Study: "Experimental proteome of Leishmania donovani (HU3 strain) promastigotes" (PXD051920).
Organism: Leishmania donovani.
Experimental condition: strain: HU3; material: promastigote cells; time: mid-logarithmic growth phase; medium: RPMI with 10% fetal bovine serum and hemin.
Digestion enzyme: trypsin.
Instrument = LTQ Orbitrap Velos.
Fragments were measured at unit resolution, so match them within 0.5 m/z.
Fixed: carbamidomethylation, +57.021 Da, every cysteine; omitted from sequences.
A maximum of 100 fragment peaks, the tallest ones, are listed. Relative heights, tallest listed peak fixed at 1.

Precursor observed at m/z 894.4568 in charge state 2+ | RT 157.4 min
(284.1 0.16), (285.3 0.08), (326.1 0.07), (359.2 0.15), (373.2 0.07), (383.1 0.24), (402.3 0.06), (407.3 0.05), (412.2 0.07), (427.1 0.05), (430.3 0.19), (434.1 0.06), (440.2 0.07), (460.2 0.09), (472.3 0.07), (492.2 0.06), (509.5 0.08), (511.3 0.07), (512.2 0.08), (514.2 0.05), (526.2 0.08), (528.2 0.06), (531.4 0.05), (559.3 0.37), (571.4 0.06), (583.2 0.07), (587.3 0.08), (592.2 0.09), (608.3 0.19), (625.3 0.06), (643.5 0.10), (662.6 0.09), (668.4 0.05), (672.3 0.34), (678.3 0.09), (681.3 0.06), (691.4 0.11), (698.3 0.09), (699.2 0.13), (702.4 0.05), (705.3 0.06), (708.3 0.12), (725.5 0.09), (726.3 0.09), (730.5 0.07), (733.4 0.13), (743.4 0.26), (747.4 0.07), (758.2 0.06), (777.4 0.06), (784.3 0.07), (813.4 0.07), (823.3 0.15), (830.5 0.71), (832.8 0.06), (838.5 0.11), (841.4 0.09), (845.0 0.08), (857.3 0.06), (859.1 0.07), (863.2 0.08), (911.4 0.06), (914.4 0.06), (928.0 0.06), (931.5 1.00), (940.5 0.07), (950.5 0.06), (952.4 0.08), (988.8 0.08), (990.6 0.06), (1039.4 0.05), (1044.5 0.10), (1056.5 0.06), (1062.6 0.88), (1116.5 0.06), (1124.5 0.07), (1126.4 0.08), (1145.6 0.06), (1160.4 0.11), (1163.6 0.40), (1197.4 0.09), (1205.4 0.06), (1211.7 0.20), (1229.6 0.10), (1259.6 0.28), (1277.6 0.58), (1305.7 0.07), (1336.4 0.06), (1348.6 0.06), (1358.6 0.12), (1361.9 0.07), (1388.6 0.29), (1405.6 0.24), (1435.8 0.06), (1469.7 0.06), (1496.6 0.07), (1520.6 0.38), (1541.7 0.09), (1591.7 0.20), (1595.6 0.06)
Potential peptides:
#1 VPADQNTMTSAIEALAR: 99%
PTMs: none
Calculated monoisotopic mass: 1786.8883 Da
Error: +6.0 ppm
Share of listed intensity explained: 61%
Bonds covered: 14 of 16
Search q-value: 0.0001
Precursor neutral mass: 1786.899 Da
Matched peaks: y9 = 931.5, y10 = 1062.6, y8 = 830.5, y12 = 1277.6, y11 = 1163.6, y14 = 1520.6, y5 = 559.3, y6 = 672.3, y13-NH3 = 1388.6, y12-H2O = 1259.6, y7 = 743.4, b4 = 383.1, y13 = 1405.6, y15 = 1591.7, y4 = 430.3, b6-NH3 = 608.3, y3 = 359.2, b13 = 1358.6, b7-H2O = 708.3, y10-H2O = 1044.5, b12 = 1229.6, b7 = 726.3, y7-H2O = 725.5, a7 = 698.3, y16²⁺ = 845.0, b5 = 511.3, b9-H2O = 940.5, y4-H2O = 412.2, y8-NH3 = 813.4, y11-H2O = 1145.6, b8 = 857.3, b11 = 1116.5, b6 = 625.3